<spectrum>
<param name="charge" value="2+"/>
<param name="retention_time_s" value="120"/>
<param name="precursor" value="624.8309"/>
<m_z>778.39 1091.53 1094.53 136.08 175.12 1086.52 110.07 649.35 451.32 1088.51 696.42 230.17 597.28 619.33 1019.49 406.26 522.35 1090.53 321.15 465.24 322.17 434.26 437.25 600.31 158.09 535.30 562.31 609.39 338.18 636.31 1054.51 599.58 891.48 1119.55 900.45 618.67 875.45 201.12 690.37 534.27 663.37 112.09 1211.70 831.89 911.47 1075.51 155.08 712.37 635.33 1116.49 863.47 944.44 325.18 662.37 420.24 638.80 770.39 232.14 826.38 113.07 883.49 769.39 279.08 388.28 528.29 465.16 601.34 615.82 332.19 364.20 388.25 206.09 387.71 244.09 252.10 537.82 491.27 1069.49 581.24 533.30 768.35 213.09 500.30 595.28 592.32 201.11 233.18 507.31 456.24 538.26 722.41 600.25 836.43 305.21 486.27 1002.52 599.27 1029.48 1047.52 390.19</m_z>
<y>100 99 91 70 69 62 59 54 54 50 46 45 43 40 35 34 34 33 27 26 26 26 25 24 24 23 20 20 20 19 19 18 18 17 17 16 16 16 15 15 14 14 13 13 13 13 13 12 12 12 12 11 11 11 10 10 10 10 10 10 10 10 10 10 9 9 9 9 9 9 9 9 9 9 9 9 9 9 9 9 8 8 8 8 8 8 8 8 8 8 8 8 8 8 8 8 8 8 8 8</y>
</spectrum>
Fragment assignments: 175.12 y1; 338.18 y2; 437.25 y3; 600.31 y4; 406.26 b1; 649.35 b3; 911.47 b5; 158.09 y1-NH3; 321.15 y2-NH3; 826.38 y6-NH3; 883.49 a5; 615.82 precursor-H2O++; 112.09 imm(R-NH3); 136.08 imm(Y); 305.21 tag ion
Candidate sequences:
1) [TMTpro]-TNEYVYR (confidence 0.99)
Modifications: a TMTpro tag on the N-terminus
Formula: C50[13C]7H86N12[15N]2O17
Share of listed intensity explained: 20%
Taxon: Homo sapiens
Precursor neutral mass: 1247.647 Da
Order not fixed by the main ion series: N2-E3

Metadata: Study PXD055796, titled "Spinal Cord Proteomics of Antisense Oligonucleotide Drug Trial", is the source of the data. Organism of origin: Homo sapiens. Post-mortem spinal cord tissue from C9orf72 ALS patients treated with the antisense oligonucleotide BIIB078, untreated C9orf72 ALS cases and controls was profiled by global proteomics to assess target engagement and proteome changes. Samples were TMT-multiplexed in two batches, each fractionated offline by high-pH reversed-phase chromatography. Sample details: run type: fraction series; material: spinal cord tissue; extract: high-pH reversed-phase peptide fraction; fraction: 55. Protein digestion was performed with trypsin. Acquired on Orbitrap Astral with HCD.